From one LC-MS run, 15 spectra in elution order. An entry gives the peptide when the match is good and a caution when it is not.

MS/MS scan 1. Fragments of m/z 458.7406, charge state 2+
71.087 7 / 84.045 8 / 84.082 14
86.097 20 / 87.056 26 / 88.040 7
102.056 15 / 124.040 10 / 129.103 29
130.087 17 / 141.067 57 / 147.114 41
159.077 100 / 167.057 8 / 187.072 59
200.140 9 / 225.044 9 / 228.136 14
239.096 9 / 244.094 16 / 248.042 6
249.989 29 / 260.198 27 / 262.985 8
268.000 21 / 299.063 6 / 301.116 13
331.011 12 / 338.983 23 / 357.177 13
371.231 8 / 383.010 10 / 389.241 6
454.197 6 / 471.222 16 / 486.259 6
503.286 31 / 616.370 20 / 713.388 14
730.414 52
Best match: GGIN(deam)GEQIK - leaning, 70% / GGINGEQ(deam)IK - doubtful, 20%
Localization is not certain.
Neutral mass: 915.467 Da
Fragment assignments, assuming the first: y1 147.114 | y2 260.198 | b3 228.136 | y1-H2O 129.103 | y1-NH3 130.087 | y3-NH3 371.231 | a2 87.056 | a3 200.140 | imm E-H2O 84.045 | imm K-NH3 84.082 | imm L/I 86.097 | imm E 102.056

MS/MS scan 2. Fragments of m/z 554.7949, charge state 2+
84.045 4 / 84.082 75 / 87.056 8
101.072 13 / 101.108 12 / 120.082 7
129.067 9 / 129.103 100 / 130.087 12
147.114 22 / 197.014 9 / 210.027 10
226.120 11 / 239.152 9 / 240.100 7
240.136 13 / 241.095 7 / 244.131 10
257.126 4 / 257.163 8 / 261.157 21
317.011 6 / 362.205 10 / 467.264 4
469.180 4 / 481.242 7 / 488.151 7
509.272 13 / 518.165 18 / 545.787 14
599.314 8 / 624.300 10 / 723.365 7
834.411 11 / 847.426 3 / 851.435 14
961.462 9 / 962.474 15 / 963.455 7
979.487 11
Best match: KQQVDFTNK as its M+1 isotope - confident, 99%
Neutral mass: 1107.575 Da (M+1 peak)
Fragment assignments: y1 147.114 | y2 261.157 | y3 362.205 | y4 509.272 | y5 624.300 | y6 723.365 | y7 851.435 | y8 979.487 | b2 257.163 | b5 599.314 | b7 847.426 | b8 961.462 | b8(2+) 481.242 | y1-H2O 129.103 | y1-NH3 130.087 | y2-NH3 244.131 | y7-NH3 834.411 | y8-NH3 962.474 | b2-H2O 239.152 | b2-NH3 240.136 | b4-NH3 467.264 | a1 101.108 | precursor-NH3(2+) 545.787 | internal-QQ 257.126 | imm Q-NH3 84.045 | imm K-NH3 84.082 | imm N 87.056 | imm Q 101.072 | imm F 120.082

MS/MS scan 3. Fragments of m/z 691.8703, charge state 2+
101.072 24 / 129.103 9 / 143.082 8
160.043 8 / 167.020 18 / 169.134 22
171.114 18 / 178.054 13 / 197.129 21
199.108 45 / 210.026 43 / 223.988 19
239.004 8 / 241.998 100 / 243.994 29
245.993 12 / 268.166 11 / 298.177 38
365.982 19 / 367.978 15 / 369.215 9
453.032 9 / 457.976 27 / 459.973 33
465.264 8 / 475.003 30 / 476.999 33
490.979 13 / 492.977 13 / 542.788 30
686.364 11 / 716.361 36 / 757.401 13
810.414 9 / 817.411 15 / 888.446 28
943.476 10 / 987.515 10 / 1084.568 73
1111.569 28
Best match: TPVPVATPTDAQGK as its M+1 isotope - fairly confident, 90%
Neutral mass: 1381.726 Da (M+1 peak)
Fragment assignments: y7 716.361 | y8 817.411 | y9 888.446 | y10 987.515 | y11 1084.568 | y11(2+) 542.788 | b2 199.108 | b3 298.177 | y1-H2O 129.103 | a2 171.114 | internal-PVA 268.166 | internal-PVAT 369.215 | imm Q 101.072

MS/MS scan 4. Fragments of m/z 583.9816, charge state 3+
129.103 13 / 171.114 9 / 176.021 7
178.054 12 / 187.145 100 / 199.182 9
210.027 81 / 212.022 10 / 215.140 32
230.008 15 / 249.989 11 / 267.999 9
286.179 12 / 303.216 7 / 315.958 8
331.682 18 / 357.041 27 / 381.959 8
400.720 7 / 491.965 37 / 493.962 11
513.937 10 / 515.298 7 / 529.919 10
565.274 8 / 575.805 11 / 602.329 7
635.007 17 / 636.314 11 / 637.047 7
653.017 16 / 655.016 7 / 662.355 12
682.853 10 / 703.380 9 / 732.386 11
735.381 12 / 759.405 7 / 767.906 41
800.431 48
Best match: TLAVVDHNVPTSPDRK as its M+1 isotope - confident, 99%
Neutral mass: 1748.923 Da (M+1 peak)
Fragment assignments: y2 303.216 | y4 515.298 | y5 602.329 | y6 703.380 | y7 800.431 | y7(2+) 400.720 | y10(2+) 575.805 | y12(2+) 682.853 | y13(2+) 732.386 | y14(2+) 767.906 | b2 215.140 | b3 286.179 | y1-H2O 129.103 | a2 187.145 | internal-AV 171.114

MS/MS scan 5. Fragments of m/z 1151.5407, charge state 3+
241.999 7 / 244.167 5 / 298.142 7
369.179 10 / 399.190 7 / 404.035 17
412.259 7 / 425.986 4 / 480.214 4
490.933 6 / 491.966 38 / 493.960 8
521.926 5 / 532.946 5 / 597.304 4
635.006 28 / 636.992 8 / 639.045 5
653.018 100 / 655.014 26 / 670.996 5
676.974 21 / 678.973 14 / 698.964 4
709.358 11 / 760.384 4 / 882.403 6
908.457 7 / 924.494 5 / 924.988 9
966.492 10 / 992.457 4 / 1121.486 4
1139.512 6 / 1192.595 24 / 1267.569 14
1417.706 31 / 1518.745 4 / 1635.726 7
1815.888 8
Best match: EPAAEQQQQEQPAAEPEATPQPEPQAEEPAPK as its M+2 isotope - fairly confident, 90%
Neutral mass: 3451.600 Da (M+2 peak)
Fragment assignments: y2 244.167 | y4 412.259 | y9 966.492 | y11 1192.595 | y13 1417.706 | y13(2+) 709.358 | y14 1518.745 | y17 1815.888 | y17(2+) 908.457 | b3 298.142 | b4 369.179 | b8 882.403 | b10 1139.512 | b11 1267.569 | b15 1635.726 | b5-H2O 480.214 | b9-H2O 992.457 | b10-H2O 1121.486 | internal-PEAT 399.190

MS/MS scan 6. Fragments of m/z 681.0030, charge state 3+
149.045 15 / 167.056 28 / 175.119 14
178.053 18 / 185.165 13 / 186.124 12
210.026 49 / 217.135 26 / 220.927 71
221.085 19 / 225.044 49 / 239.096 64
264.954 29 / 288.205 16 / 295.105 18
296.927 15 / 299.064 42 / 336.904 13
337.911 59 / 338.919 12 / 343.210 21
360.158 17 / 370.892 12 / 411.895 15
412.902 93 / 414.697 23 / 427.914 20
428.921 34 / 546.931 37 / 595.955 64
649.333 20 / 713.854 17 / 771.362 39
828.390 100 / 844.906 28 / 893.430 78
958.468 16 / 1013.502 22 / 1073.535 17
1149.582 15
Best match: VGVPFDEGNIGKPGSEDAPR - fairly confident, 90%
Neutral mass: 2039.987 Da
Fragment assignments: y1 175.119 | y3 343.210 | y8 828.390 | y8(2+) 414.697 | y10 1013.502 | y13(2+) 649.333 | y14(2+) 713.854 | y15(2+) 771.362 | y16(2+) 844.906 | y17(2+) 893.430 | y17(3+) 595.955 | internal-PFD 360.158

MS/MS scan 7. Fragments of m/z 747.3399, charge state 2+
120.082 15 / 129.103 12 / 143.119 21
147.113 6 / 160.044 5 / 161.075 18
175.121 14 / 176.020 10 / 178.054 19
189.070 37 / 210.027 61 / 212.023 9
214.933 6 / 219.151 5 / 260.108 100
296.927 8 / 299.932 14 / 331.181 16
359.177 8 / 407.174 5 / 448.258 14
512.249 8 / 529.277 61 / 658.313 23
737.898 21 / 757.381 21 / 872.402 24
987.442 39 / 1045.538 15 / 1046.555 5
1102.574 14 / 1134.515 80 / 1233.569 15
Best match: GMAVFDDVEPQER as its M+1 isotope - confident, 99%
Neutral mass: 1492.665 Da (M+1 peak)
Fragment assignments: y1 175.121 | y4 529.277 | y5 658.313 | y6 757.381 | y7 872.402 | y8 987.442 | y9 1134.515 | y10 1233.569 | b2 189.070 | b3 260.108 | b4 359.177 | y4-NH3 512.249 | a2 161.075 | a4 331.181 | imm F 120.082

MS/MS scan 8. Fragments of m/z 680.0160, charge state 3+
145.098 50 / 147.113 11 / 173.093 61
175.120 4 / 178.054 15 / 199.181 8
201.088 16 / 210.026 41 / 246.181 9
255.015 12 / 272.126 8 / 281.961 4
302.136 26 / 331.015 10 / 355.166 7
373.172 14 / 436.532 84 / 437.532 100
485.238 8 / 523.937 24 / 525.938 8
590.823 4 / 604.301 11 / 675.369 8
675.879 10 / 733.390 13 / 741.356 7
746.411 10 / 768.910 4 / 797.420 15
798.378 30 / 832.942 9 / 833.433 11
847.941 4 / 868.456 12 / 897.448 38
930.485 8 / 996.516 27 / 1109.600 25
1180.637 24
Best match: TAEAAGADGLALVVGHGGDEVK as its M+1 isotope - confident, 99%
Neutral mass: 2037.026 Da (M+1 peak)
Fragment assignments: y1 147.113 | y2 246.181 | y6 604.301 | y7 741.356 | y8 798.378 | y9 897.448 | y10 996.516 | y11 1109.600 | y12 1180.637 | y12(2+) 590.823 | y14(2+) 675.879 | y15(2+) 733.390 | y16(2+) 768.910 | y17(2+) 797.420 | y18(2+) 832.942 | y19(2+) 868.456 | b2 173.093 | b3 302.136 | b4 373.172 | b4-H2O 355.166 | a2 145.098 | internal-AE 201.088 | internal-AEA 272.126

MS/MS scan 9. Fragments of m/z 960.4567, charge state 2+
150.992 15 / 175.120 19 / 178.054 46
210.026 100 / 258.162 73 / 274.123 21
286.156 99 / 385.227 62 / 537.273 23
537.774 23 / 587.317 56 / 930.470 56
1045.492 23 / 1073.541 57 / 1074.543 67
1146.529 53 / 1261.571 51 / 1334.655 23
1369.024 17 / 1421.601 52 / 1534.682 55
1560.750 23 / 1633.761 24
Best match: WVVLC(cam)DTN(deam)GGTQPSEVR as its M+1 isotope - fairly confident, 85%
Neutral mass: 1918.899 Da (M+1 peak)
Fragment assignments: y1 175.120 | y5 587.317 | y9 930.470 | y10 1045.492 | y11 1146.529 | y12 1261.571 | y13 1421.601 | y14 1534.682 | y15 1633.761 | b2 286.156 | b3 385.227 | a2 258.162 | internal-LC(cam) 274.123

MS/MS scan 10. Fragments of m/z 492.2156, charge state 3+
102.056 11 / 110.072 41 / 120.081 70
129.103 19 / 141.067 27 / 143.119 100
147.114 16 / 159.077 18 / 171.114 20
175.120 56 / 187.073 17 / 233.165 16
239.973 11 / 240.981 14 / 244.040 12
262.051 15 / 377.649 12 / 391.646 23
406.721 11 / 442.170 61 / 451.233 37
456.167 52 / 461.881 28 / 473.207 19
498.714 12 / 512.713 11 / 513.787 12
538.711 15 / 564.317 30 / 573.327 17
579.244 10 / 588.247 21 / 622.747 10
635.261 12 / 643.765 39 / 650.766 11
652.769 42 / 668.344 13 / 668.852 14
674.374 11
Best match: GLEVC(cam)ANEIFER with a calcium ion in place of two protons (+37.947 Da) (unlocalised) - fairly confident, 90%
Neutral mass: 1473.625 Da
Fragment assignments: y1 175.120 | y3 451.233 | y4 564.317 | y8(2+) 538.711 | y9(2+) 588.247 | y10(2+) 652.769 | y11(3+) 473.207 | b2 171.114 | y9-H2O(2+) 579.244 | y10-H2O(2+) 643.765 | a2 143.119 | imm E 102.056 | imm F 120.081

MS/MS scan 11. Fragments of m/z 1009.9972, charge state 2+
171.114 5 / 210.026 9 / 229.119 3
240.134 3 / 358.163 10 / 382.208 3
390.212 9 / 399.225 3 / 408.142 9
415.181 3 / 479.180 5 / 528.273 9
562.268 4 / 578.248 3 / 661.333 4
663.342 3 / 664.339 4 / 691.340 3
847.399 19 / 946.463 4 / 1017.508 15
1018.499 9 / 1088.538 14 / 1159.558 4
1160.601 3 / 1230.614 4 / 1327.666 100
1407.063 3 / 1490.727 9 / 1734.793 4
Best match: AVLDEYPAAAAVGEVGDSQR as its M+1 isotope - confident, 99%
Neutral mass: 2017.980 Da (M+1 peak)
Fragment assignments: y3 390.212 | y5 562.268 | y6 661.333 | y8 847.399 | y9 946.463 | y10 1017.508 | y11 1088.538 | y12 1159.558 | y13 1230.614 | y14 1327.666 | y14(2+) 664.339 | y15 1490.727 | y17 1734.793 | b2 171.114 | b4 399.225 | b5 528.273 | b6 691.340 | a6 663.342 | internal-LD 229.119 | internal-PAA 240.134 | internal-LDE 358.163 | internal-PAAAA 382.208 | internal-DEY 408.142

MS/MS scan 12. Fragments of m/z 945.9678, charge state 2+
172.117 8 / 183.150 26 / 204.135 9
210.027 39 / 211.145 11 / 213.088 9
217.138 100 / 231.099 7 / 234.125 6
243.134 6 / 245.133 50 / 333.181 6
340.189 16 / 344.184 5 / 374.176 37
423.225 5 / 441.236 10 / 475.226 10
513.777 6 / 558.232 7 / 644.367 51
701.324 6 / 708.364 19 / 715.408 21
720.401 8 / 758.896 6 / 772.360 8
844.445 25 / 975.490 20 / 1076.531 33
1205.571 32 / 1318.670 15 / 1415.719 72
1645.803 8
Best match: MIETPIETMEAPTLEGK as its M+1 isotope - confident, 99%
Neutral mass: 1889.921 Da (M+1 peak)
Fragment assignments: y2 204.135 | y3 333.181 | y6 644.367 | y7 715.408 | y8 844.445 | y9 975.490 | y10 1076.531 | y11 1205.571 | y12 1318.670 | y13 1415.719 | y13(2+) 708.364 | y14(2+) 758.896 | y15 1645.803 | b2 245.133 | b3 374.176 | b4 475.226 | a2 217.138 | internal-PI-CO 183.150 | internal-PI 211.145 | internal-ET-H2O 213.088 | internal-ET 231.099 | internal-IE 243.134 | internal-PIE 340.189 | internal-IET 344.184 | internal-IETP 441.236 | internal-PIETME 701.324

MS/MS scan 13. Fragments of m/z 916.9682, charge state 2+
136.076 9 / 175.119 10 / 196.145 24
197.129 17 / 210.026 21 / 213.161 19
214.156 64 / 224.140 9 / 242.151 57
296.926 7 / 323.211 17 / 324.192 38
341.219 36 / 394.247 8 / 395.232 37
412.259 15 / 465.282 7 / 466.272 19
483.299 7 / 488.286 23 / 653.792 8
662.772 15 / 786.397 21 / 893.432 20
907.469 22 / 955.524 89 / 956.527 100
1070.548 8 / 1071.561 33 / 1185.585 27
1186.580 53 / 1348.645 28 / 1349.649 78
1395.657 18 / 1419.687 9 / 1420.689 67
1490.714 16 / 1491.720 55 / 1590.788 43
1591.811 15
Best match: QIVAAYDDPAALDELAR as its M+2 isotope - confident, 99%
Neutral mass: 1831.922 Da (M+2 peak)
Fragment assignments: y1 175.119 | y4 488.286 | y9 955.524 | y10 1070.548 | y11 1185.585 | y12 1348.645 | y13 1419.687 | y14 1490.714 | b2 242.151 | b3 341.219 | b4 412.259 | b5 483.299 | y15-H2O(2+) 786.397 | b2-H2O 224.140 | b3-H2O 323.211 | b3-NH3 324.192 | b4-H2O 394.247 | b4-NH3 395.232 | b5-H2O 465.282 | b5-NH3 466.272 | a2 214.156 | precursor-NH3(2+) 907.469 | internal-IV 213.161 | imm Y 136.076 | y9 13C 956.527 | y11 13C 1186.580 | y12 13C 1349.649 | y13 13C 1420.689 | y14 13C 1491.720

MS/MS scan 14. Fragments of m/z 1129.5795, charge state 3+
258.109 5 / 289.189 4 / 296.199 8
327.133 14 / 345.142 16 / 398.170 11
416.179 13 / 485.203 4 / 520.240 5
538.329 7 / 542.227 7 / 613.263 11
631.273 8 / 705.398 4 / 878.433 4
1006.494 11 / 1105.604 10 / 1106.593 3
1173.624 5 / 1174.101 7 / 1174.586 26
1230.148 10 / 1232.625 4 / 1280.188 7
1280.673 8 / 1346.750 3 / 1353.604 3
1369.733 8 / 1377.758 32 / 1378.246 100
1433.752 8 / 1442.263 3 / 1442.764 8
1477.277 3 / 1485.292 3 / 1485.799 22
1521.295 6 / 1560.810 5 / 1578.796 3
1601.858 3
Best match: SAADASQPVVIEIADDDVN(deam)KQLSQVQNFIAAK as its M+1 isotope - fairly confident, 85%
Neutral mass: 3385.717 Da (M+1 peak)
Fragment assignments: y3 289.189 | y10 1105.604 | y12 1346.750 | y21(2+) 1174.101 | y23(2+) 1280.188 | y25(2+) 1378.246 | y26(2+) 1442.263 | y27(2+) 1485.799 | y28(2+) 1521.295 | y29(2+) 1578.796 | b4 345.142 | b5 416.179 | b7 631.273 | y25-NH3(2+) 1369.733 | y26-NH3(2+) 1433.752 | y27-NH3(2+) 1477.277 | b4-H2O 327.133 | b5-H2O 398.170 | b6-H2O 485.203 | b7-H2O 613.263 | internal-AAD 258.109 | internal-PVV 296.199 | internal-PVVIE 538.329 | y26(2+) 13C 1442.764

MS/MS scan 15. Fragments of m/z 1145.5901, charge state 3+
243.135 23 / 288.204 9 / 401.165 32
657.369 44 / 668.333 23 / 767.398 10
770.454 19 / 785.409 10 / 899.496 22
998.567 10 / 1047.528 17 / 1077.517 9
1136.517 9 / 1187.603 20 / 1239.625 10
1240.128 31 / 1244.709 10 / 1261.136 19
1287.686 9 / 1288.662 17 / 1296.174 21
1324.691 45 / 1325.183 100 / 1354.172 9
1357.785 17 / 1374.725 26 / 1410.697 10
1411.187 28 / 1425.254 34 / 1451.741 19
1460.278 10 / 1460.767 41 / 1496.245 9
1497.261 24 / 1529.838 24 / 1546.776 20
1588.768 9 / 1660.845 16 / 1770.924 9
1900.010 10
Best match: ELVTGLNDAFSN(deam)AGSVVVAHYAGITVAQMNDLR as its M+1 isotope - fairly confident, 90%
Neutral mass: 3433.748 Da (M+1 peak)
Fragment assignments: y2 288.204 | y9 1047.528 | y12 1288.662 | y13 1451.741 | y23(2+) 1187.603 | y24(2+) 1261.136 | y26(2+) 1354.172 | y27(2+) 1411.187 | y29(2+) 1496.245 | y30(2+) 1546.776 | b2 243.135
Likely interfering peptide: VEGDIATVGITDYAQEQLGDLVFVELPEAGRK (3+), giving y6 657.369 | y7 770.454 | b8 785.409 | y8 899.496 | y9 998.567 | y11 1244.709 | y12 1357.785 | y14 1529.838

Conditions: The digestion used trypsin. The measurements were made on Q Exactive.